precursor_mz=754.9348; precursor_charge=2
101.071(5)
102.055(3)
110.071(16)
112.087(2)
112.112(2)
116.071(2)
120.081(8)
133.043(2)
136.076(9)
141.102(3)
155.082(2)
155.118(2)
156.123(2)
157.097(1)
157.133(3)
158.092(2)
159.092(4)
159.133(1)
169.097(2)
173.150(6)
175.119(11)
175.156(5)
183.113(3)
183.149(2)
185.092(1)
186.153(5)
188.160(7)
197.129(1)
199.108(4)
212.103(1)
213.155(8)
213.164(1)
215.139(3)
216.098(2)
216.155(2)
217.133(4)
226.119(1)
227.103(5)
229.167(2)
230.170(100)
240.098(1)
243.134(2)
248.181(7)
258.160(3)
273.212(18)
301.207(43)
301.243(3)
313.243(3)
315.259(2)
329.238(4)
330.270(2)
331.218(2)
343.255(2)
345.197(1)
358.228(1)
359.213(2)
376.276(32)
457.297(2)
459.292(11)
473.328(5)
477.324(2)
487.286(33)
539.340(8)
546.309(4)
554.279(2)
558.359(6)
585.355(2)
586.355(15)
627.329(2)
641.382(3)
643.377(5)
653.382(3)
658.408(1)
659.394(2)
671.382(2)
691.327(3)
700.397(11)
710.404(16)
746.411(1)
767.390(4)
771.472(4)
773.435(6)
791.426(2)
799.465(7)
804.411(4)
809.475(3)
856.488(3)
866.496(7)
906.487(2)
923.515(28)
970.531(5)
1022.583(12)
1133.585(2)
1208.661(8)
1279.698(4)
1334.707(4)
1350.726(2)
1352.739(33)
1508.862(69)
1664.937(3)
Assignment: (tmt)-AWVGGVGNYK(tmt), secure, 99%
Modified residues: a TMT 6/10/11-plex tag on the N-terminus and a TMT 6/10/11-plex tag on K10
Molecular formula: C65[13C]8H111N15[15N]2O17
Calculated mass: 1507.8553 Da
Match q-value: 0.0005
From protein: Branched-chain-amino-acid aminotransferase, mitochondrial (BCAT2, O15382)
Species: Homo sapiens
Stretches of unproven order: none
Ions assigned: 136.076 is imm. Y; 157.097 is int VG; 159.092 is imm. W; 230.170 is tag ion; 273.212 is a1; 301.207 is b1; 376.276 is y1; 459.292 is a2; 487.286 is b2; 539.340 is y2; 558.359 is a3; 586.355 is b3; 643.377 is b4; 653.382 is y3; 700.397 is b5; 710.404 is y4; 771.472 is a6; 799.465 is b6; 809.475 is y5; 856.488 is b7; 866.496 is y6; 906.487 is y7-17; 923.515 is y7; 970.531 is b8; 1022.583 is y8; 1133.585 is b9; 1208.661 is y9; 1508.862 is prec

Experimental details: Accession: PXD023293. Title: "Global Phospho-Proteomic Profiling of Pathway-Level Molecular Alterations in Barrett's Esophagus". Species: Homo sapiens. Proteins were digested with trypsin. Instrument: Q Exactive HF-X. The peak lists were processed by MaxQuant, which moves fragments of known charge to their 1+ m/z.